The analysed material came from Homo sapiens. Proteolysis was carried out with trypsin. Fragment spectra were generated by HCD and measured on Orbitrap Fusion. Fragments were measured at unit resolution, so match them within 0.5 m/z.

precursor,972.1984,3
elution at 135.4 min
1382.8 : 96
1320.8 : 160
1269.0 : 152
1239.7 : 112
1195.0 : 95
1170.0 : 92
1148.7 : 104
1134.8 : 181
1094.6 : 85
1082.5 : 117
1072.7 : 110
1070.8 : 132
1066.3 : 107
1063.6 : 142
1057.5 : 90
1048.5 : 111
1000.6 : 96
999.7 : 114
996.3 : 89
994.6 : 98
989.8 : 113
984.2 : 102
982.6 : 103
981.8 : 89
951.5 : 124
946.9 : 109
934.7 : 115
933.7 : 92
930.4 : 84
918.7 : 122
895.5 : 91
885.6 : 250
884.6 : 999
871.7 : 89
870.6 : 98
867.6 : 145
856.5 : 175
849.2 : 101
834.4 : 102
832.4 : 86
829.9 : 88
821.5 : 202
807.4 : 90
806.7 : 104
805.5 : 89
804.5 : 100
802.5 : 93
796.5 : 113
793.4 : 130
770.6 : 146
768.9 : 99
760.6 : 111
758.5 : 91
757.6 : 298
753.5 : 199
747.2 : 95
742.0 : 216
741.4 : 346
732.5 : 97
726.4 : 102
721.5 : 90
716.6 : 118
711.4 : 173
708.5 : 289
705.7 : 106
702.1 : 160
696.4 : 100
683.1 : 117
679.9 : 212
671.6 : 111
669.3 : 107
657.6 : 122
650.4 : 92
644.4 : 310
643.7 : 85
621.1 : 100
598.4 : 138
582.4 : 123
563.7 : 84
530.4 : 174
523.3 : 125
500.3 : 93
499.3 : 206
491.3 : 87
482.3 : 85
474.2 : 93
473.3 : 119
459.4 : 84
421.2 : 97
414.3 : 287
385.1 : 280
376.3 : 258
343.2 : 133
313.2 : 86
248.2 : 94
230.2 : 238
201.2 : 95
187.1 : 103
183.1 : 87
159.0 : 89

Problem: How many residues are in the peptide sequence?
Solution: Residues: 24.

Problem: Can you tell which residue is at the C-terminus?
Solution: Lysine, symbol K.

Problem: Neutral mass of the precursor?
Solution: The value is 2913.573 Da, the product of (m/z − 1.00728) and 3.

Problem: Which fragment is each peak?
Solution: 343.2: b_1 | 376.3: y_1 | 414.3: b_2 | 523.3: y_2 | 582.4: b_4 | 696.4: b_5 | 708.5: y_4 | 741.4: b_13++ | 753.5: b_6 | 804.5: y_5-NH3 | 821.5: y_5 | 884.6: b_7 | 885.6: b_7 isotope | 934.7: y_6 | 1063.6: y_7 | 1134.8: y_8 | 1320.8: y_10 | 1382.8: b_12

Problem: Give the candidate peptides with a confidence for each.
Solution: [+229.1629]-LAPANGMPTGENVISVAELINAM[+15.9949]K[+229.1629] (confidence 99%)

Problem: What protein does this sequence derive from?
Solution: Mitochondrial proton/calcium exchanger protein (LETM1, O95202), residues 635 to 658.

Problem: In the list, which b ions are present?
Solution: b1, b2, b4, b5, b6, b7, b12 and b13.